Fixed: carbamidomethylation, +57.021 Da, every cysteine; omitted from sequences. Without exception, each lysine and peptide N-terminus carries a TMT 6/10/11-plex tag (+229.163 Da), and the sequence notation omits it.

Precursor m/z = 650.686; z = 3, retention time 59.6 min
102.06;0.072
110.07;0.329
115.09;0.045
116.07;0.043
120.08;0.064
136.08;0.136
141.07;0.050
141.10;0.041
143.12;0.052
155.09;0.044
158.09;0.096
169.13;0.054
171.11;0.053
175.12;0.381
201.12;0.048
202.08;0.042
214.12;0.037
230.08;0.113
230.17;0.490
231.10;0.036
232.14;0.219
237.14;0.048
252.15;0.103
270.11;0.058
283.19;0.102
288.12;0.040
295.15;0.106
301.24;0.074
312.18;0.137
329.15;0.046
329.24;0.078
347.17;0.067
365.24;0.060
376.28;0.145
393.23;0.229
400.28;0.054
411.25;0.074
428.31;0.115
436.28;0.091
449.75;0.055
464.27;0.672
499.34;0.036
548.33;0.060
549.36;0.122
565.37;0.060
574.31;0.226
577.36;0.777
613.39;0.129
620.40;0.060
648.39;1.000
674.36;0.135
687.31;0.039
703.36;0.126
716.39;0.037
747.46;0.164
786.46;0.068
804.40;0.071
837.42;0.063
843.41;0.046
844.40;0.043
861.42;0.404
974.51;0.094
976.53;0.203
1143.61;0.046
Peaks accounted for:
ion	m/z
immonium E	102.06
immonium H	110.07
immonium Y	136.08
int(AV-CO)	143.12
y1-NH3	158.09
int(AV)	171.11
y1	175.12
int(ND-CO)	202.08
int(VN)	214.12
int(ND)	230.08
tag ion	230.17
int(TE)	231.10
int(VH)	237.14
int(GTE-H2O)	270.11
int(GTE)	288.12
y2-NH3	295.15
y2	312.18
int(VND)	329.15
a1	365.24
b1	393.23
y3	411.25
a2	436.28
b2	464.27
a3	549.36
y4	574.31
b3	577.36
a4	620.40
b4	648.39
y5	703.36
b5	747.46
y6	804.40
y7-H2O	843.41
y7-NH3	844.40
y7	861.42
y8	974.51
b7	976.53
Best candidate: YAIAVNDLGTEYVHR [99%]
Modifications: only the fixed ones
Formula: C85[13C]4H137N22[15N]O26
Calculated monoisotopic mass: 1949.0210 Da
Matched intensity: 76%
Cleavages seen: 13 of 14
Protein's organism: Mus musculus
Precursor neutral mass: 1949.036 Da
Order not fixed by the main ion series: N6-D7

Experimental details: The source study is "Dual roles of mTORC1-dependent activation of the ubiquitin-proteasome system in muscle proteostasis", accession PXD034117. Species sampled: Mus musculus. Experimental condition: material: skeletal muscle. Proteolytic enzyme: trypsin. Which instrument? Q Exactive HF.